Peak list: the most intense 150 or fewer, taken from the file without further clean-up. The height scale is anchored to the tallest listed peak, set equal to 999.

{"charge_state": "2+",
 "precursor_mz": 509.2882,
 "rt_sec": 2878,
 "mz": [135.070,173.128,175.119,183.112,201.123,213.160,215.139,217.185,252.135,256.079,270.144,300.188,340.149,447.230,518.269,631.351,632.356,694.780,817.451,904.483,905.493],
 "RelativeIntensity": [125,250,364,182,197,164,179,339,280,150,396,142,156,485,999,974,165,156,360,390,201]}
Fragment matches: 518.269: y6; 447.230: y5; 904.483: y10; 175.119: y1; 817.451: y9; 173.128: a2; 905.493: y10 13C; 201.123: b2; 183.112: b2-H2O
Likeliest peptide: ISISVAAGGSR, almost certain
Calculated monoisotopic mass: 1016.5615 Da | Intensity explained: 52% | Bond coverage: 5 of 10 | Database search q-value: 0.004

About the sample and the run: The peptides come from proteins digested with trypsin. Instrument: Q Exactive HF.